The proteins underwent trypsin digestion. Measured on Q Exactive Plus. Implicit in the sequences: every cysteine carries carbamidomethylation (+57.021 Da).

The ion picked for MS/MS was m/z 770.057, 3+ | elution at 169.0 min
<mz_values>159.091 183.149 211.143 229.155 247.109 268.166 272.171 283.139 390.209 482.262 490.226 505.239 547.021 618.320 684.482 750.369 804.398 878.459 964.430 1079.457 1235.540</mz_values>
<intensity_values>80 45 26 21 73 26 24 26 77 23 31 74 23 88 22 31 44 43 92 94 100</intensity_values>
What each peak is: 390.209 y3 +NTR, 505.239 y4 +D, 618.320 y5 +I, 804.398 y6 +W, 964.430 y7 +C, 1079.457 y8 +D, 1235.540 y10 +GV, 490.226 b4, 183.149 LP-CO internal, 211.143 LP internal, 268.166 PLG internal, 482.262 PLGVD internal, 159.091 imm(W)
Putative peptide: LDFNLFLPLGVDCWIDNTR (probable, 90%)
Modified residues: only the fixed ones
Formula: C106H158N26O30S
Intensity explained: 75%